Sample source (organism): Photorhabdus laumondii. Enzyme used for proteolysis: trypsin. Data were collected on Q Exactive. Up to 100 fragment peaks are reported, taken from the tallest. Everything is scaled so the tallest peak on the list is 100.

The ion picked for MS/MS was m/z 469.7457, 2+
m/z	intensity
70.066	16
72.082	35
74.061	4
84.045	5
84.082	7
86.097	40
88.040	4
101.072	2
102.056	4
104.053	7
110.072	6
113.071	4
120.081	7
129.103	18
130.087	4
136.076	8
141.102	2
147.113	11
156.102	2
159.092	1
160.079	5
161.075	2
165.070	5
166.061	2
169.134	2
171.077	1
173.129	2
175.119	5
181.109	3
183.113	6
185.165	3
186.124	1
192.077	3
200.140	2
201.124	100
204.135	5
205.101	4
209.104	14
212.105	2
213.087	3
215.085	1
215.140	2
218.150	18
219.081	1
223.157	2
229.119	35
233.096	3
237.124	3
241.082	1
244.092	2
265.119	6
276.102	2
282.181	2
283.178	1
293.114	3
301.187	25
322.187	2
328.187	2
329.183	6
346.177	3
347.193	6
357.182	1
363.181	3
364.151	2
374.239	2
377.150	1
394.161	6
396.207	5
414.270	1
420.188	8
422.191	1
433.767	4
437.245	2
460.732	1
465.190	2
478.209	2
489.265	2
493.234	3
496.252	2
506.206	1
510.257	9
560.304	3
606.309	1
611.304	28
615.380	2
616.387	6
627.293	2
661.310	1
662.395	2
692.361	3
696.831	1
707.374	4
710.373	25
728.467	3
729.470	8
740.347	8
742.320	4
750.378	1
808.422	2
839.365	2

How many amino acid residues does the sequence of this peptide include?
8 residues.

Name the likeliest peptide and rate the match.
DLVTYEAK
Confidence: confident, 99%

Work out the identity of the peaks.
y1 147.113 | y2 218.150 | y3 347.193 | y4 510.257 | y5 611.304 | y6 710.373 | b2 229.119 | b3 328.187 | y1-H2O 129.103 | y1-NH3 130.087 | y2-H2O 200.140 | y3-H2O 329.183 | y4-NH3 493.234 | y6-H2O 692.361 | a1 88.040 | a2 201.124 | internal TY-CO 237.124 | internal TY 265.119 | internal YE 293.114 | internal YEA 364.151 | internal TYE 394.161 | imm. V 72.082 | imm. T 74.061 | imm. E-H2O 84.045 | imm. K-NH3 84.082 | imm. L/I 86.097 | imm. E 102.056 | imm. Y 136.076

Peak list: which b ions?
b2 and b3.

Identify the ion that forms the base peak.
m/z 201.124 is identified as a2, representing the first 2 residues (DL), charge 1+, minus CO.

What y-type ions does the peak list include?
y1, y2, y3, y4, y5 and y6.